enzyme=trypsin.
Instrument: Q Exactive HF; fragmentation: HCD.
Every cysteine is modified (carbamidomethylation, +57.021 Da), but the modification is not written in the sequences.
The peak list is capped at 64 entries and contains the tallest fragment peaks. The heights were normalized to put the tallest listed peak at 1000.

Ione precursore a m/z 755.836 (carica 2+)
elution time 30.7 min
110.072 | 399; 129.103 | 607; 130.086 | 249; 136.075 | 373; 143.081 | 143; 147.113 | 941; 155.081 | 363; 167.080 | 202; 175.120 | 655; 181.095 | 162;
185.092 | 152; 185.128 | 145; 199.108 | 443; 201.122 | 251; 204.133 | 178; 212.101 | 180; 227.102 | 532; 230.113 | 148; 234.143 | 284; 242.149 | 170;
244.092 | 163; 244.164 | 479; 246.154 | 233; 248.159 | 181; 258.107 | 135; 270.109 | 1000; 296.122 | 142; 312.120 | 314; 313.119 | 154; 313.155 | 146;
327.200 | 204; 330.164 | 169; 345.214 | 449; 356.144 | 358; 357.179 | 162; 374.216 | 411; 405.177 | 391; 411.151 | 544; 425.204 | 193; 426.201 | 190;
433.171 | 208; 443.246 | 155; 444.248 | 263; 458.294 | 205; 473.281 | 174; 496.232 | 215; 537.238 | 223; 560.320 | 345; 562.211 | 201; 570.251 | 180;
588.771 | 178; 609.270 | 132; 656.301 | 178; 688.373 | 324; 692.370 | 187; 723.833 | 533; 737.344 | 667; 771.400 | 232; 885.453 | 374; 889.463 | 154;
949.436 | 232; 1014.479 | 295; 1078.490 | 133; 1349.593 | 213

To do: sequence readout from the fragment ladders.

The precursor m/z of 755.836 at charge 2+ translates to a neutral mass of 1509.657 Da.

The y series goes from the C-terminus, and its starting value is water plus a proton (19.018):
y1 175.120: +156.102 = R
y2 246.154: +71.034 = A
y3 374.216: +128.062 = Q
y4 473.281: +99.065 = V
y5 560.320: +87.039 = S
y6 688.373: +128.053 = Q
y8 949.436: +261.063 = a mass that would fit C(+57.02) + T, or M(+15.99) + N
y9 1078.490: +129.054 = E
Difference between MH+ and the last y ion: 432.17 = a stretch of undetermined residues

The b ladder begins at 1.007 (a proton) and is read from the N-terminus:
b2 155.081: +154.074 = a mass that would fit G + P
b3 270.109: +115.028 = D
b4 433.171: +163.062 = Y
b5 562.211: +129.040 = E

Sequence with mass gaps: [154.074]DYE[261.063]QSVQAR.

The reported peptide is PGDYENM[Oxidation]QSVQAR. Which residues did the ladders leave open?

PG weighs 154.074, for the gap of 154.074.
NM[Oxidation] weighs 261.078, for the gap of 261.063.
Peptide mass: 1509.652 Da (calculated).

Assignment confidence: near certain, 99%
Peaks accounted for: 270.11 b3, 175.12 y1, 723.83 precursor-CH4SO^2, 374.22 y3, 405.18 a4, 885.45 y8-CH4SO, 136.08 imm. Y, 155.08 b2, 560.32 y5, 688.37 y6, 246.15 y2, 949.44 y8, 433.17 b4, 562.21 b5, 473.28 y4, 1078.49 y9